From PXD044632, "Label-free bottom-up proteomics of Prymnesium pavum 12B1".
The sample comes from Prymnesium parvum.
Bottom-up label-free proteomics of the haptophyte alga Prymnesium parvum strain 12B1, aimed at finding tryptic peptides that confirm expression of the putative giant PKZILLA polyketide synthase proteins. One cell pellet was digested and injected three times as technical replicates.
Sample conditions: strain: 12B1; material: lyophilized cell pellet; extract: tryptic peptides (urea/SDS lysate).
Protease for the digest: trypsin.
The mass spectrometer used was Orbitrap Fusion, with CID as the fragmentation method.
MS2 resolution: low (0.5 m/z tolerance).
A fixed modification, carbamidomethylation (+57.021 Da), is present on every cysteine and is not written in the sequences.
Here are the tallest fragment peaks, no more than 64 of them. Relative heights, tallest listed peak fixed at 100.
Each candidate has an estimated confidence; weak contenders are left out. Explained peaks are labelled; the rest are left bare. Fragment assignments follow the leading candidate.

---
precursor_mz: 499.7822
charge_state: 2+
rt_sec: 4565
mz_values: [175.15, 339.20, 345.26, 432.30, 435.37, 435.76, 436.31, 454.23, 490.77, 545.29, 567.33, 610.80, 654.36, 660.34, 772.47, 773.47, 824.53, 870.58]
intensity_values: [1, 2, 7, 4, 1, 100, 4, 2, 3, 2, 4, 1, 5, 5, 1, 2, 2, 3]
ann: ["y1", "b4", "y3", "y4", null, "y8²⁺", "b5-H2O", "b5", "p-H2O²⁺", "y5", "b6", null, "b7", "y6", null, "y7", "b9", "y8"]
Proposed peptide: GAPIDLSGLR (near certain, 99%)
PTMs: none
Formula: C43H75N13O14
Theoretical neutral mass: 997.5556 Da
Share of listed intensity explained: 98%
Protein match: ATP-grasp domain-containing protein (AB1Y20_020128, A0AB34JWF2)
Precursor neutral mass: 997.550 Da
Stretches of unproven order: G1-A2, G8-L9